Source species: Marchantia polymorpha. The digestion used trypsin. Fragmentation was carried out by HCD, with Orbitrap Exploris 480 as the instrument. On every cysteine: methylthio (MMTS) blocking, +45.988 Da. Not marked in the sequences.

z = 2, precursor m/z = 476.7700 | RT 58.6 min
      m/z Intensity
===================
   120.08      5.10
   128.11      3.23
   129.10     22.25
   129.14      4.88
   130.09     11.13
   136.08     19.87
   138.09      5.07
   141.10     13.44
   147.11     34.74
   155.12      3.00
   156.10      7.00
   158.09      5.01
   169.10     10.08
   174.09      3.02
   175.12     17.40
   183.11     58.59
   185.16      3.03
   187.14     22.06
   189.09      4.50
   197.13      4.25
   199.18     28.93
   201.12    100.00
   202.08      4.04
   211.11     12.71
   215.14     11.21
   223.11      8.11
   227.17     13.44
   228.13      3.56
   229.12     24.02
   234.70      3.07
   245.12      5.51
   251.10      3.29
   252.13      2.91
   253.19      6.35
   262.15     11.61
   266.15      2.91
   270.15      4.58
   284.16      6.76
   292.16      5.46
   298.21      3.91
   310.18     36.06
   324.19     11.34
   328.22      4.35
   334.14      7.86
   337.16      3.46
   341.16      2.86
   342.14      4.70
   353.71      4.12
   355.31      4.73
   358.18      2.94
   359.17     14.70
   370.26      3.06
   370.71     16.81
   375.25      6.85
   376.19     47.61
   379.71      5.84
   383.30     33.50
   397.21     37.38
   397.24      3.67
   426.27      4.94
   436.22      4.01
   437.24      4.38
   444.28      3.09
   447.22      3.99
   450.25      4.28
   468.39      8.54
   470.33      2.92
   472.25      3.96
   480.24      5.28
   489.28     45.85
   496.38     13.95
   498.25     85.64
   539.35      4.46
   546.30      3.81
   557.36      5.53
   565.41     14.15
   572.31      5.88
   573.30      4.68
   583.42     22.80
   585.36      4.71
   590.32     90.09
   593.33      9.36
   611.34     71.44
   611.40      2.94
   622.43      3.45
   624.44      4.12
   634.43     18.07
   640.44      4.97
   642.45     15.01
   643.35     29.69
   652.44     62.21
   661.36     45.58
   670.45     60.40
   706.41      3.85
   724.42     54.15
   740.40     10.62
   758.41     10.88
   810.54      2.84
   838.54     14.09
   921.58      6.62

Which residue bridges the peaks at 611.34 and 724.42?
They sit 113.08 apart, and that matches leucine or isoleucine (L/I) (residue mass 113.08).

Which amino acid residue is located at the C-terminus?
That is lysine (K).

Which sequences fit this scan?
EVLLTSYK
Confidence: 0.99
Also possible: none close

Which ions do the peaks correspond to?
147.11 y1; 310.18 y2; 397.21 y3; 498.25 y4; 611.34 y5; 724.42 y6; 229.12 b2; 129.10 y1-18; 130.09 y1-17; 292.16 y2-18; 480.24 y4-18; 593.33 y5-18; 706.41 y6-18; 353.71 y6-18^2+; 211.11 b2-18; 324.19 b3-18; 201.12 a2; 328.22 internal LLT; 136.08 immonium Y

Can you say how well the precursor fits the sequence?
-2.4 ppm, based on a calculated m/z of 476.7711.

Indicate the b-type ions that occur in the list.
b2.

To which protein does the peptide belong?
Uncharacterized protein (AXG93_4486s1110, A0A176W938), residues 258 to 265; the same sequence is also encoded elsewhere (other genes: 1).

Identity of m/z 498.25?
m/z 498.25 is identified as y4, representing the last 4 residues (TSYK), charge 1+.